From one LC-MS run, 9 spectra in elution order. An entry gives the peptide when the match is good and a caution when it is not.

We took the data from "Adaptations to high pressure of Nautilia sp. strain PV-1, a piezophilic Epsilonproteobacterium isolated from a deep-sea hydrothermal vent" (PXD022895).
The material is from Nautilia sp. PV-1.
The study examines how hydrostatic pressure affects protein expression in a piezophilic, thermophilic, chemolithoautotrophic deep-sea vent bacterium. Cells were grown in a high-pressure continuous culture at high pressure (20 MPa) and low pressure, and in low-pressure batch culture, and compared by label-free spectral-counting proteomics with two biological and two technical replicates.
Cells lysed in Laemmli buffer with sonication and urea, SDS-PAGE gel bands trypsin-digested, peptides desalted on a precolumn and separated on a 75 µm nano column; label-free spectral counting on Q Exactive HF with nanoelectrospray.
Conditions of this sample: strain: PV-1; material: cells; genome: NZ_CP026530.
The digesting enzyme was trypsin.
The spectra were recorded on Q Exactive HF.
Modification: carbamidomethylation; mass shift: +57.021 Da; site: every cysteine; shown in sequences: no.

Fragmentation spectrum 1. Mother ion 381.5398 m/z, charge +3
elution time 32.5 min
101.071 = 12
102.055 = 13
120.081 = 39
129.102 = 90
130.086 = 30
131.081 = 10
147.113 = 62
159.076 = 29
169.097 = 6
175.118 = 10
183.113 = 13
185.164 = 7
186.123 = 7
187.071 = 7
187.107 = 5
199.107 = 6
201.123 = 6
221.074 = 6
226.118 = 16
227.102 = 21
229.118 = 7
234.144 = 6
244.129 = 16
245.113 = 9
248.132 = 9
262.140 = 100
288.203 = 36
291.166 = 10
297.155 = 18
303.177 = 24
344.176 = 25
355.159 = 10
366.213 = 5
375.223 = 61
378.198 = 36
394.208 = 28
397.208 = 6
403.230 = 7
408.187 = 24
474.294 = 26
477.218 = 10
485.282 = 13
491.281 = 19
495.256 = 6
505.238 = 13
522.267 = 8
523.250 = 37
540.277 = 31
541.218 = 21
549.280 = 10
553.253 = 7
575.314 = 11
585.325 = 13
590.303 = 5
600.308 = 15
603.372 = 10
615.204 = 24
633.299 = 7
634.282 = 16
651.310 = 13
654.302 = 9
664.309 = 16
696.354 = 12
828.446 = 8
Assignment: EGKPEQVIDK
Confidence: confident, 99%
Not ruled out: -
Mods: none | Matched intensity: 49% | From protein: Elongation factor Ts (tsf, B9L8B2)
Peak annotations: immonium Q at 101.071, a1 at 102.055, y1-H2O at 129.102, y1-NH3 at 130.086, y1 at 147.113, a2 at 159.076, b2 at 187.071, y2-H2O at 244.129, y2-NH3 at 245.113, y2 at 262.140, b3-H2O at 297.155, internal PEQ at 355.159, y3 at 375.223, b4-H2O at 394.208, y4 at 474.294, b5-H2O at 523.250, y5-NH3 at 585.325, b6-H2O at 651.310, y7 at 828.446
Likely co-fragmented peptide: M[Oxidation]GHAGAIISGSK (3+), giving y2 at 234.144, y3 at 291.166, y4 at 378.198, y5 at 491.281, b6 at 541.218, b7 at 654.302

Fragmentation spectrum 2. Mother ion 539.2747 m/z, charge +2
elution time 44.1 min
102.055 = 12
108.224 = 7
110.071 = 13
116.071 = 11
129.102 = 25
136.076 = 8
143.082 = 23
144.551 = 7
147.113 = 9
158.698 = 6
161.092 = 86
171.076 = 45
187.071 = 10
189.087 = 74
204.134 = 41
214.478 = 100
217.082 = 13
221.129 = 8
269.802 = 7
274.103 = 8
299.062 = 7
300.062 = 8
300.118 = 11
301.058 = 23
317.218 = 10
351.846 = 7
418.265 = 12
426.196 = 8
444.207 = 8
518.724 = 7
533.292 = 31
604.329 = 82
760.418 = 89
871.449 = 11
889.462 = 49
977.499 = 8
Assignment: TSEGVADTIGK
Confidence: confident, 99%
Not ruled out: -
Mods: none | Matched intensity: 70% | From protein: Phosphate acyltransferase (plsX, B9L888)
Peak annotations: immonium E at 102.055, y1-H2O at 129.102, y1 at 147.113, a2 at 161.092, b2-H2O at 171.076, internal EG at 187.071, b2 at 189.087, y2 at 204.134, internal SE at 217.082, internal SEG at 274.103, b3-H2O at 300.118, y3 at 317.218, y4 at 418.265, y5 at 533.292, y6 at 604.329, y8 at 760.418, y9-H2O at 871.449, y9 at 889.462

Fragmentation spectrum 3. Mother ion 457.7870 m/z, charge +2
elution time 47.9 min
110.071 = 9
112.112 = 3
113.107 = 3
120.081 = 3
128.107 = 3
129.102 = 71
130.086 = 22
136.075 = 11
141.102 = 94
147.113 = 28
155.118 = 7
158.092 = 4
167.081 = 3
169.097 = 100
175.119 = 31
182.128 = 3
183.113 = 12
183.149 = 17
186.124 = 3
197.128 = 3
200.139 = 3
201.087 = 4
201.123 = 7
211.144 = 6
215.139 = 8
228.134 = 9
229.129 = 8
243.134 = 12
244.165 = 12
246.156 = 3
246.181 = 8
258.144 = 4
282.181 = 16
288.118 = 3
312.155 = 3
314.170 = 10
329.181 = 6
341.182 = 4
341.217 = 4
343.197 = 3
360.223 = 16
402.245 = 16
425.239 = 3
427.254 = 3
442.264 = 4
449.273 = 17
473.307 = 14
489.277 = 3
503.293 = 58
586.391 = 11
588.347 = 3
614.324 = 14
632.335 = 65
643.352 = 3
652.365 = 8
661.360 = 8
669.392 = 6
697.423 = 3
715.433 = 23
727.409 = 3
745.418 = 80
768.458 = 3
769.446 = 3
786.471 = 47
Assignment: KALELNVK
Confidence: likely, 65%
Not ruled out: -
Peak annotations: y1-H2O at 129.102, y1-NH3 at 130.086, y1 at 147.113, b2-H2O at 182.128, b2-NH3 at 183.113, b2 at 200.139, y2 at 246.181, internal ALE at 314.170, y3-NH3 at 343.197, y3 at 360.223, b4-NH3 at 425.239, internal ALEL at 427.254, b4 at 442.264, parent-NH3 2+ at 449.273, y4 at 473.307, b6-NH3 at 652.365, b6 at 669.392, y6-H2O at 697.423, y6 at 715.433, b7 at 768.458, y7-NH3 at 769.446, y7 at 786.471

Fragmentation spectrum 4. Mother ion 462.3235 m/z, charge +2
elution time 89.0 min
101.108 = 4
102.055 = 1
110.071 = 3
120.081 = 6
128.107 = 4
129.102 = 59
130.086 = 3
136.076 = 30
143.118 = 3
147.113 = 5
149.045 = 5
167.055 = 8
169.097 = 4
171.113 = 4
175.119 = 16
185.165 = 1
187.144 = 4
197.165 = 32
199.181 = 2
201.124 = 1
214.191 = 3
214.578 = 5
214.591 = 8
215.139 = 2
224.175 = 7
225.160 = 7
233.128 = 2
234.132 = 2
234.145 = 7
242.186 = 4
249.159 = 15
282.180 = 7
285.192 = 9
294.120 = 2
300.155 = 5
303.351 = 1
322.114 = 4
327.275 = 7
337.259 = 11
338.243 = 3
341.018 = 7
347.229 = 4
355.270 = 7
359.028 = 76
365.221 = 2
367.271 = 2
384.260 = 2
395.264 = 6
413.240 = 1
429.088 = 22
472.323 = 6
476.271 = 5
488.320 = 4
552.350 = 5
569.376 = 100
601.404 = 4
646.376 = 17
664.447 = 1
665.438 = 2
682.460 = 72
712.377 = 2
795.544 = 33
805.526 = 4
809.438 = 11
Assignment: KILPALLR
Confidence: confident, 99%
Not ruled out: -
Mods: none | Matched intensity: 45% | From protein: NADH-ubiquinone oxidoreductase 20 kDa subunit (NAMH_1422, B9L626)
Peak annotations: a1 at 101.108, internal PA at 169.097, y1 at 175.119, a2 at 214.191, b2-H2O at 224.175, b2-NH3 at 225.160, b2 at 242.186, internal LPA at 282.180, y5 2+ at 285.192, a3 at 327.275, b3-H2O at 337.259, b3-NH3 at 338.243, b3 at 355.270, y3-NH3 at 384.260, internal ILPA at 395.264, y4 at 472.323, y5-NH3 at 552.350, y5 at 569.376, y6-NH3 at 665.438, y6 at 682.460, y7 at 795.544

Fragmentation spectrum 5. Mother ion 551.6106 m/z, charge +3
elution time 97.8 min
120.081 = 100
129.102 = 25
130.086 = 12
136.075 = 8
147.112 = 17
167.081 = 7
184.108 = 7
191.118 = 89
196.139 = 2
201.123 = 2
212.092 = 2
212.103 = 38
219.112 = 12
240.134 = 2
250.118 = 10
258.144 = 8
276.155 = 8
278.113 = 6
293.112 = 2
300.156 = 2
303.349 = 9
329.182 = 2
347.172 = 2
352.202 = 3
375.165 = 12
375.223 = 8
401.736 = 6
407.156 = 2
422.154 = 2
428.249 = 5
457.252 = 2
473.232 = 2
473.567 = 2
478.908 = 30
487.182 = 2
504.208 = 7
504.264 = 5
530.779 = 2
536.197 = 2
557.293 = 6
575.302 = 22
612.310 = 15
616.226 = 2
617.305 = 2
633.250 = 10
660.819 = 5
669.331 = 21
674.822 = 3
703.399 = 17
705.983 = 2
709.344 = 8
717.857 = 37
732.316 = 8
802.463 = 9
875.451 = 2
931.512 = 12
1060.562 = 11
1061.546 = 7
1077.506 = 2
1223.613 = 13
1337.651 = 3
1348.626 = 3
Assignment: AFPNYEEVKAEVEK
Confidence: confident, 99%
Not ruled out: -
Mods: none | Matched intensity: 91% | From protein: 7-alpha-hydroxysteroid dehydrogenase (NAMH_0962, B9L9Q6)
Peak annotations: immonium F at 120.081, y1-H2O at 129.102, y1-NH3 at 130.086, immonium Y at 136.075, y1 at 147.112, internal PN-CO at 184.108, a2 at 191.118, internal PN at 212.103, b2 at 219.112, internal NY-CO at 250.118, y2-H2O at 258.144, y2 at 276.155, internal NY at 278.113, internal YE at 293.112, internal AEV at 300.156, internal KAE at 329.182, y6 2+ at 352.202, internal PNY at 375.165, y3 at 375.223, y7 2+ at 401.736, internal NYE at 407.156, internal YEE at 422.154, internal EVKA at 428.249, y8-H2O 2+ at 457.252, y12 3+ at 478.908, internal PNYE at 504.208, y4 at 504.264, y9 2+ at 530.779, internal NYEE at 536.197, y5-H2O at 557.293, y5 at 575.302, y10 2+ at 612.310, internal PNYEE at 633.250, y11-NH3 2+ at 660.819, y11 2+ at 669.331, y6 at 703.399, y12-NH3 2+ at 709.344, y12 2+ at 717.857, internal PNYEEV at 732.316, y7 at 802.463, y8 at 931.512, y10 at 1223.613, y11 at 1337.651

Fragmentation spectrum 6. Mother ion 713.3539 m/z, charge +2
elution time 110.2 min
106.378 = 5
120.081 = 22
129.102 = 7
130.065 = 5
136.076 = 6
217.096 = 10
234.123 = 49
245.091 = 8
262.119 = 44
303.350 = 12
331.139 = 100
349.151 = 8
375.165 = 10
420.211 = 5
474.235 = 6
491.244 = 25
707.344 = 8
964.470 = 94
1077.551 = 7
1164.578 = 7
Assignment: NFSIPYNVATDGK
Confidence: probable, 90%
Not ruled out: -
Mods: none | Matched intensity: 91% | From protein: Amidohydrolase (NAMH_1355, B9L5W0)
Peak annotations: immonium F at 120.081, y1-H2O at 129.102, immonium Y at 136.076, a2 at 234.123, b2-NH3 at 245.091, b2 at 262.119, b3-H2O at 331.139, b3 at 349.151, internal PYN at 375.165, y4 at 420.211, y9-NH3 2+ at 474.235, y5 at 491.244, y9 at 964.470, y10 at 1077.551, y11 at 1164.578

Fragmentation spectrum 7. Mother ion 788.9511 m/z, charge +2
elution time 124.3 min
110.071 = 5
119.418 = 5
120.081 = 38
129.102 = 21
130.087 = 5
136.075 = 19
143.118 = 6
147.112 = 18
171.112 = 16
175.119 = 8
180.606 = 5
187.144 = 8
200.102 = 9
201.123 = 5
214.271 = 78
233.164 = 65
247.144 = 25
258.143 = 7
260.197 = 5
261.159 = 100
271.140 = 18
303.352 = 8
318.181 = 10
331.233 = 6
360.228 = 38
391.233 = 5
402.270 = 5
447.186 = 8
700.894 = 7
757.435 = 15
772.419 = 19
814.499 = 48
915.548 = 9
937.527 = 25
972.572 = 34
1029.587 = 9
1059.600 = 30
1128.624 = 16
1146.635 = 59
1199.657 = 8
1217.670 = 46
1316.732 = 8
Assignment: IFVASSGTPTTIAALK
Confidence: confident, 99%
Not ruled out: -
Mods: none | Matched intensity: 71% | From protein: Phosphatase (NAMH_0808, B9L9A3)
Peak annotations: immonium F at 120.081, y1-H2O at 129.102, y1-NH3 at 130.087, internal VA-CO at 143.118, y1 at 147.112, internal VA at 171.112, a2 at 233.164, internal FV at 247.144, internal VAS at 258.143, y2 at 260.197, b2 at 261.159, internal FVA at 318.181, y3 at 331.233, b3 at 360.228, y4 at 402.270, y8 at 814.499, y9 at 915.548, y10 at 972.572, y11 at 1059.600, y12-H2O at 1128.624, y12 at 1146.635, y13-H2O at 1199.657, y13 at 1217.670, y14 at 1316.732

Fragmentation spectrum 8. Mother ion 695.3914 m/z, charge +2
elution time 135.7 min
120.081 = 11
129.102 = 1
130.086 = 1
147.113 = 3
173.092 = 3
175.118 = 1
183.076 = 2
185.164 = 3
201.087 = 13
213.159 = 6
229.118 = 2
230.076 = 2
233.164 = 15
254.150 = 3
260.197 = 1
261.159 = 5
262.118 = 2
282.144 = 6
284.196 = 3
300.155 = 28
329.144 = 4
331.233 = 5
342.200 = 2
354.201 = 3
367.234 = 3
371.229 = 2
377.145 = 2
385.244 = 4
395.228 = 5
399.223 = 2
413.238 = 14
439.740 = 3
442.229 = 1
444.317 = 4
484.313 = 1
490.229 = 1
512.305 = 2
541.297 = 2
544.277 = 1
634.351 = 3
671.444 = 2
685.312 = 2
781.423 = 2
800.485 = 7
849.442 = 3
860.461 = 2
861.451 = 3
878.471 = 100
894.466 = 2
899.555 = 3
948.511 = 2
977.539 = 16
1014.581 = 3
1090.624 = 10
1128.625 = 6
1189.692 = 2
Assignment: EAVLVPFSALTSR
Confidence: confident, 99%
Not ruled out: -
Mods: none | Matched intensity: 73% | From protein: Secretion protein HlyD (NAMH_1439, B9L643)
Peak annotations: immonium F at 120.081, a2 at 173.092, y1 at 175.118, b2-H2O at 183.076, internal VL-CO at 185.164, b2 at 201.087, internal VL at 213.159, b3-H2O at 282.144, internal AVL at 284.196, b3 at 300.155, a4 at 385.244, b4-H2O at 395.228, b4 at 413.238, y8 2+ at 439.740, a5 at 484.313, b5 at 512.305, y6 at 634.351, y7 at 781.423, y8-H2O at 860.461, y8-NH3 at 861.451, y8 at 878.471, y9 at 977.539, y10 at 1090.624, b11 at 1128.625, y11 at 1189.692

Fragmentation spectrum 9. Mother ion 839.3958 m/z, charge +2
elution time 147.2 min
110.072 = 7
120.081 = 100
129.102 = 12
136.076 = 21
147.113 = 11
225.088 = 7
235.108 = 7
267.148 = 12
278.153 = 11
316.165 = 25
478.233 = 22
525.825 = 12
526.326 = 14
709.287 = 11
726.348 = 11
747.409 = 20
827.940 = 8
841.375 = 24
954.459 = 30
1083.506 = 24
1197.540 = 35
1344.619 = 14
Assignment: VSFFNELDTFAEMK
Confidence: confident, 99%
Not ruled out: -
Mods: none | Matched intensity: 74% | From protein: UDP-glucose 6-dehydrogenase (NAMH_1674, B9L6R6)
Peak annotations: immonium F at 120.081, y1-H2O at 129.102, y1 at 147.113, internal SF at 235.108, y2 at 278.153, b3-H2O at 316.165, y4 at 478.233, y6 at 726.348, y7 at 841.375, y8 at 954.459, y9 at 1083.506, y10 at 1197.540, y11 at 1344.619